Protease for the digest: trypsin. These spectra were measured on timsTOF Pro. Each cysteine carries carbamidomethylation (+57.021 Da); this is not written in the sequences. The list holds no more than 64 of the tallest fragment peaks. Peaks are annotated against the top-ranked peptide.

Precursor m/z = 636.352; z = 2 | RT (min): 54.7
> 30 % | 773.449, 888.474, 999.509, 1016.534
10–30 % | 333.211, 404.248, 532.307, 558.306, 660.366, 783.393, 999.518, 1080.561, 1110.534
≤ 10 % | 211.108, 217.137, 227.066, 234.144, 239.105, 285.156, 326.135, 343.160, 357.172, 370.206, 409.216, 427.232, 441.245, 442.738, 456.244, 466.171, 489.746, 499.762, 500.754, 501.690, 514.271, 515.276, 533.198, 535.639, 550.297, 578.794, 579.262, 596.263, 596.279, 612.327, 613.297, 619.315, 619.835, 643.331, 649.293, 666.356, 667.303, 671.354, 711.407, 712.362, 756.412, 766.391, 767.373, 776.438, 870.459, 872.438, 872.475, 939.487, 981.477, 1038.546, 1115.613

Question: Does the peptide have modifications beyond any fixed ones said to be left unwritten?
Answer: Modifications to report: none.

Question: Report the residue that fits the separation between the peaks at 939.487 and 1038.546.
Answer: Peak-to-peak difference 99.059; matches valine (V), residue mass 99.068.

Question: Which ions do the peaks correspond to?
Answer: 234.144 = y2, 333.211 = y3, 343.160 = internal-VQD, 370.206 = internal-LQQ, 404.248 = y4, 441.245 = internal-LQQA, 456.244 = internal-VQDL, 499.762 = y9-H2O(2+), 515.276 = y5-NH3, 532.307 = y5, 558.306 = y10(2+), 612.327 = b6, 660.366 = y6, 773.449 = y7, 870.459 = y8-H2O, 888.474 = y8, 939.487 = b9, 999.509 = y9-NH3, 1016.534 = y9, 1038.546 = b10, 1115.613 = y10

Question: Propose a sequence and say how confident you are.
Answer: {"GVVQDLQQAVSK": 0.99}

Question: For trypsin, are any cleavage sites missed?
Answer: None were missed.